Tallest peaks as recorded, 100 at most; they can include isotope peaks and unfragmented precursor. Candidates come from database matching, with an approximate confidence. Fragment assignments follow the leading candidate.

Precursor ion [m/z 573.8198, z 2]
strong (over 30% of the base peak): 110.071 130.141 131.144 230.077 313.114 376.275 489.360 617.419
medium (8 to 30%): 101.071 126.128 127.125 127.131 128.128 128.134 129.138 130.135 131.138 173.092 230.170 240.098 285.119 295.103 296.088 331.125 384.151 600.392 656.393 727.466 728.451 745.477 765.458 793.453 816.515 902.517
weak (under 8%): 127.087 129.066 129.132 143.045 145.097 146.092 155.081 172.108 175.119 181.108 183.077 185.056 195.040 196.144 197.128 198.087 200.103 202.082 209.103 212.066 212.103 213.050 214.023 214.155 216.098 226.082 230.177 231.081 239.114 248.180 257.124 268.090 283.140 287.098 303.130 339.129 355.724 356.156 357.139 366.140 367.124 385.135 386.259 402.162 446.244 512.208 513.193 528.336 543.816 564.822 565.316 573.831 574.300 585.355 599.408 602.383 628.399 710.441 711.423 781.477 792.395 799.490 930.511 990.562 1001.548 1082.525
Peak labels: 101.071: Imm-Q, 126.128: reporter, 127.125: reporter, 127.131: reporter, 128.128: reporter, 128.134: reporter, 129.132: reporter, 129.138: reporter, 130.135: reporter, 130.141: reporter, 131.138: reporter, 131.144: reporter, 145.097: internal TA-28, 155.081: internal TA-18, 172.108: internal AQ-28, 173.092: internal TA, 198.087: internal NT-18, 200.103: internal AQ, 202.082: a2, 212.066: b2-18, 213.050: b2-17, 216.098: internal NT, 230.077: b2, 230.170: cleaved tag, 231.081: b2 13C, 257.124: internal QQ, 303.130: a3, 313.114: b3-18, 331.125: b3, 376.275: y1, 384.151: b4-18, 385.135: b4-17, 402.162: b4, 489.360: y2, 512.208: b5-18, 513.193: b5-17, 599.408: y3-18, 600.392: y3-17, 617.419: y3, 727.466: y4-18, 728.451: y4-17, 745.477: y4, 799.490: y5-17, 816.515: y5
Call: DNTAQQIK(tmt) - 99%
Modified residues: a TMT 6/10/11-plex tag on K8
Precursor mass error: +0.6 ppm
Cleavages seen: 6 of 7
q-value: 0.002
Protein: Serpin B3 (SERPINB3, P29508)
Protein's organism: Homo sapiens
Observed mass: 1145.625 Da
Order taken from the database: D1-N2

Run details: This one is from Homo sapiens. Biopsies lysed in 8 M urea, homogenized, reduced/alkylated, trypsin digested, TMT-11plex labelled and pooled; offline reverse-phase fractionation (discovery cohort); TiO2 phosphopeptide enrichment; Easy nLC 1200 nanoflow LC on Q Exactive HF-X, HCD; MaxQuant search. Sample details: material: esophageal biopsy; multiplexed: Barrett's esophagus, paired adjacent normal and non-Barrett's control biopsies. The proteins underwent trypsin digestion. The instrument in this experiment was Q Exactive HF-X. Peaks come from MaxQuant's processed lists, in which most multiply charged fragments are given as 1+.